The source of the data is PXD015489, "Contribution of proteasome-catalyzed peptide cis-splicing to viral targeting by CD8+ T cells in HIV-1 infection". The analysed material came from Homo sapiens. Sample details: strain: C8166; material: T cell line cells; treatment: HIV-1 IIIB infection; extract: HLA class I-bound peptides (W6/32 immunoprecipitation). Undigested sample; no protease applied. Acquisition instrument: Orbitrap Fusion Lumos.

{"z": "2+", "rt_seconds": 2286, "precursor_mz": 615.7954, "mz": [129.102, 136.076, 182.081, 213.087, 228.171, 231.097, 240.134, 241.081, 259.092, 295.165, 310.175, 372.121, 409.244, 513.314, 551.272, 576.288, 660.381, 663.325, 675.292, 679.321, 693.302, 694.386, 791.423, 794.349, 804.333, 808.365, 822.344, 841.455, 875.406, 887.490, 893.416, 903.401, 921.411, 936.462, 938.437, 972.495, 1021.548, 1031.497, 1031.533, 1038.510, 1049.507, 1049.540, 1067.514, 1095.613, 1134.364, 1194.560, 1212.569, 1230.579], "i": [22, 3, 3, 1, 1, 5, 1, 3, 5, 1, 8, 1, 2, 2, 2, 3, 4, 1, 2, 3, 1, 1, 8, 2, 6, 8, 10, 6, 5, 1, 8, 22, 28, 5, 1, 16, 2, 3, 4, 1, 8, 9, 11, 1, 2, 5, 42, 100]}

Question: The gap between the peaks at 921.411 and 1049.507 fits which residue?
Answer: Measured gap 128.096 versus residue mass 128.095: a match to lysine (K).

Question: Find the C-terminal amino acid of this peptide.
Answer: It is tyrosine (Y).

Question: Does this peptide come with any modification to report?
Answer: Nope.

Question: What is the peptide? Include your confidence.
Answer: EEMFREVKY
Confidence: 99%

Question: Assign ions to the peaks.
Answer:
| m/z | ion |
|---|---|
| 182.08 | y1 |
| 310.18 | y2 |
| 409.24 | y3 |
| 694.39 | y5 |
| 841.46 | y6 |
| 972.50 | y7 |
| 551.27 | y8^2 |
| 259.09 | b2 |
| 693.30 | b5 |
| 822.34 | b6 |
| 921.41 | b7 |
| 1049.51 | b8 |
| 241.08 | b2-H2O |
| 372.12 | b3-H2O |
| 675.29 | b5-H2O |
| 804.33 | b6-H2O |
| 903.40 | b7-H2O |
| 1031.50 | b8-H2O |
| 231.10 | a2 |
| 794.35 | a6 |
| 893.42 | a7 |
| 1230.58 | p |
| 513.31 | internal REVK |
| 136.08 | immonium Y |

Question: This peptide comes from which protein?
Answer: PAX-interacting protein 1 (PAXIP1, Q6ZW49), residues 10 to 18.

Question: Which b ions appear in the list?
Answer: b2, b5, b6, b7 and b8.

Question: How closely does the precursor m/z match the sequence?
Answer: Theoretical m/z 615.7948; mass error +1.0 ppm.